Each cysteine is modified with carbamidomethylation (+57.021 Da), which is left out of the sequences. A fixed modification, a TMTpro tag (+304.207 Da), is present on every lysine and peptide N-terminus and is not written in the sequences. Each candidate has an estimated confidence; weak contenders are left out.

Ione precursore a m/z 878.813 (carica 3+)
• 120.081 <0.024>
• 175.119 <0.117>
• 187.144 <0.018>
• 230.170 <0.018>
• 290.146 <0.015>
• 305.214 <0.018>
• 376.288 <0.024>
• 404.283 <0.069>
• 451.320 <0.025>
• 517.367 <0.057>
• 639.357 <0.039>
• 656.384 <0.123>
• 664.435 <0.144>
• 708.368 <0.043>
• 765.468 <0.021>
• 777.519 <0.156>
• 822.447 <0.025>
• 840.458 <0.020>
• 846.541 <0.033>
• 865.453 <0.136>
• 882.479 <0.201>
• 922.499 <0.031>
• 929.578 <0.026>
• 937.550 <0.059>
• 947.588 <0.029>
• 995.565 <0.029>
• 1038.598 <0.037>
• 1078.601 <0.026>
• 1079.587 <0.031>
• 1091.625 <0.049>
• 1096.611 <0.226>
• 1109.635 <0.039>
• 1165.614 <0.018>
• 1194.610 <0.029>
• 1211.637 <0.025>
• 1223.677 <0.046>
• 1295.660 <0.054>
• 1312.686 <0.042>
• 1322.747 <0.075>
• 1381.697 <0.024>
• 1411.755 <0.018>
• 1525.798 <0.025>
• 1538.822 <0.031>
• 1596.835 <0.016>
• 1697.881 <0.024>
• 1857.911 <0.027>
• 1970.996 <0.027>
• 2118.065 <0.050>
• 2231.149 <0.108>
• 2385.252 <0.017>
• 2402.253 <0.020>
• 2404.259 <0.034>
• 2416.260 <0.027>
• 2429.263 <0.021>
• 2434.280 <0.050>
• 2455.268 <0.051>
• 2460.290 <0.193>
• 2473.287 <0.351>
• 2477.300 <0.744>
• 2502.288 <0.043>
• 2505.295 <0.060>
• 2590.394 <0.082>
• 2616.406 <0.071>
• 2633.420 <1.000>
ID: VLFICTANVTDTIPEPLRDR
Match confidence: very high
Modified residues: only the fixed ones
Share of listed intensity explained: 43%
Protein match: Lon protease homolog, mitochondrial (Lonp1, Q924S5)
Neutral mass: 2633.417 Da
Peak assignments: y9 = 1096.611, y7 = 882.479, b4 = 777.519, b3 = 664.435, y7-NH3 = 865.453, y5 = 656.384, y1 = 175.119, y19 = 2231.149, b9 = 1322.747, b1 = 404.283, b5 = 937.550, b2 = 517.367, y11-NH3 = 1295.660, y18 = 2118.065, b7-H2O = 1091.625, b8 = 1223.677, int PEPLRD = 708.368, y11 = 1312.686, b7 = 1109.635, y5-NH3 = 639.357, b6 = 1038.598, y9-NH3 = 1079.587, b11 = 1538.822, y10-NH3 = 1194.610, y8 = 995.565, y16 = 1857.911, y17 = 1970.996, y9-H2O = 1078.601, y10 = 1211.637, y13 = 1525.798, F immonium = 120.081, y15 = 1697.881, a1 = 376.288, y12 = 1411.755, intact tag = 305.214, y14 = 1596.835, y2 = 290.146

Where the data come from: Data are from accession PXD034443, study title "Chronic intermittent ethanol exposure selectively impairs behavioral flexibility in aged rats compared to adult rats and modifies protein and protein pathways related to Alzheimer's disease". The specimen is from Rattus norvegicus. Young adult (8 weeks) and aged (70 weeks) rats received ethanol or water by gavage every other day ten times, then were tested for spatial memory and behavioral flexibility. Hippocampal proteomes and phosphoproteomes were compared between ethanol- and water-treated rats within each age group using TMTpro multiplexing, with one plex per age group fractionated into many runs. The sample: material: hippocampus; time: young adult (8 weeks old at start); tmt mix: ethanol gavage and water gavage rats; fraction: 13. The protease used was trypsin. Acquired on Q Exactive HF.